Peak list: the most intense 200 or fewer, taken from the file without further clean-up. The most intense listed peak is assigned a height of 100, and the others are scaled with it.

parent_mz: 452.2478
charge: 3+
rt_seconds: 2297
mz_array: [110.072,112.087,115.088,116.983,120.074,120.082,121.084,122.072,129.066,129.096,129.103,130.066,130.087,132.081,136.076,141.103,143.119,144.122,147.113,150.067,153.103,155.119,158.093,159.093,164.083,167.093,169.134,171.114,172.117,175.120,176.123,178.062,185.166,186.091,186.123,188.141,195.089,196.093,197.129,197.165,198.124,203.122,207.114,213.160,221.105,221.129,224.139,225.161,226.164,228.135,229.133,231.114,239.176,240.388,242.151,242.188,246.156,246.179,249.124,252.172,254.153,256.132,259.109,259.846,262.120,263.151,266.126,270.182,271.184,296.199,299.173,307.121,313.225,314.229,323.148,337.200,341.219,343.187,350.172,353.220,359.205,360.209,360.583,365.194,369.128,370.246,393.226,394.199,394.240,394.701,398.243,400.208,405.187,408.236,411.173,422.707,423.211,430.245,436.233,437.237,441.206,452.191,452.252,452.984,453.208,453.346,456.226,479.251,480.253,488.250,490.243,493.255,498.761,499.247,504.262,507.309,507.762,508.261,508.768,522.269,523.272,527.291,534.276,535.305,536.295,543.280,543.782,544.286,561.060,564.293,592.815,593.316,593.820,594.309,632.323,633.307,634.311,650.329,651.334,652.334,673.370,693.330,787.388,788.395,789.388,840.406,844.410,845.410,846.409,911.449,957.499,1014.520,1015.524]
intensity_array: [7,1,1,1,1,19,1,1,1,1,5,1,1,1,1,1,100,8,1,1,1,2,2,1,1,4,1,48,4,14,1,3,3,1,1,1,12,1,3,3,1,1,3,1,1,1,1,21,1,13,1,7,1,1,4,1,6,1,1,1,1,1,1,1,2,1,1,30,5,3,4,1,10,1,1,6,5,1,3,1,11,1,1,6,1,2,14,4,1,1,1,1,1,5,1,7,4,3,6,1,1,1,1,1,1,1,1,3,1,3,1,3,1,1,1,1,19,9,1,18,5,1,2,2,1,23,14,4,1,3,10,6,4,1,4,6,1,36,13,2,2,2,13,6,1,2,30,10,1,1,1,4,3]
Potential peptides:
* GLVAGLGHQEFAR [99%]
Precursor error: +4.6 ppm
Share of listed intensity explained: 81%
Peak annotations:
175.12: y1+
246.16: y2+
393.23: y3+
522.27: y4+
650.33: y5+
787.39: y6+
394.20: y6++
844.41: y7+
422.71: y7++
957.50: y8+
479.25: y8++
1014.52: y9+
507.76: y9++
543.28: y10++
592.82: y11++
171.11: b2+
270.18: b3+
341.22: b4+
398.24: b5+
158.09: y1-NH3+
229.13: y2-NH3+
504.26: y4-H2O+
632.32: y5-H2O+
633.31: y5-NH3+
498.76: y9-H2O++
499.25: y9-NH3++
534.28: y10-H2O++
153.10: b2-H2O+
252.17: b3-H2O+
408.24: b9-H2O++
143.12: a2+
242.19: a3+
313.23: a4+
370.25: a5+
129.07: int. AG
167.09: int. GH-CO
185.17: int. LV-CO
195.09: int. GH
213.16: int. LV
228.14: int. VAG
242.15: int. AGL
266.13: int. HQ
299.17: int. AGLG
323.15: int. GHQ
365.19: int. GLGH
436.23: int. LGHQ
452.19: int. GHQE
110.07: immonium H
112.09: immonium R-NH3
120.08: immonium F
121.08: immonium F isotope
144.12: a2+ isotope
172.12: b2+ isotope
176.12: y1+ isotope
196.09: int. GH isotope
271.18: b3+ isotope
314.23: a4+ isotope
394.70: y6++ isotope
423.21: y7++ isotope
437.24: int. LGHQ isotope
508.26: y9++ isotope
523.27: y4+ isotope
543.78: y10++ isotope
544.29: y10++ 2nd isotope
593.32: y11++ isotope
593.82: y11++ 2nd isotope
634.31: y5-NH3+ isotope
651.33: y5+ isotope
652.33: y5+ 2nd isotope
788.40: y6+ isotope
845.41: y7+ isotope
846.41: y7+ 2nd isotope
1015.52: y9+ isotope

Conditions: The specimen is from Homo sapiens. Fragmentation | HCD.